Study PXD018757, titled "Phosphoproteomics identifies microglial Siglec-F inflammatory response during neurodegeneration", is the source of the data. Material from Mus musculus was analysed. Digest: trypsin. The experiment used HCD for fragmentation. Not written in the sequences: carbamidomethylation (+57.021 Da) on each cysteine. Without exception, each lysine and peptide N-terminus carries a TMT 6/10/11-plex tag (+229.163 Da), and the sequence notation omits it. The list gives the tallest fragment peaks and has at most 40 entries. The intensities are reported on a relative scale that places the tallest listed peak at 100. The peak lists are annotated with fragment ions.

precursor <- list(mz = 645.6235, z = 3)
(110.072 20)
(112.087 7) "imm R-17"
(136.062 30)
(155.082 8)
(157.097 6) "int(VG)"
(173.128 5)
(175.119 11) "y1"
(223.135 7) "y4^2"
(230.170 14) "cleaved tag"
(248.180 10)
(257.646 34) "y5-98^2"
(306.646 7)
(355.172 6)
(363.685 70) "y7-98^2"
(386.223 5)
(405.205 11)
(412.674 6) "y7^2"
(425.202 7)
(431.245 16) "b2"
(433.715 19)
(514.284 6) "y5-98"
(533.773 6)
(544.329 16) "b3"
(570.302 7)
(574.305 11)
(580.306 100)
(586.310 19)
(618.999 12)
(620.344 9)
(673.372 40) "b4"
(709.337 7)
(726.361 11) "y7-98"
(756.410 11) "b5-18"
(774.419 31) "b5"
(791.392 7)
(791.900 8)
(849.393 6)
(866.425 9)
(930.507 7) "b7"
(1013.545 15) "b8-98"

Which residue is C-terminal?
It is arginine (R).

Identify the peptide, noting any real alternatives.
NSLETVGT[Phospho]PDS[Phospho]GRGR
Conf.: confident

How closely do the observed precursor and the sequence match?
Calculated m/z 645.6239 implies an error of -0.6 ppm.

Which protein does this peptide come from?
Synaptotagmin-7 (Syt7, Q9R0N7), residues 51 to 65.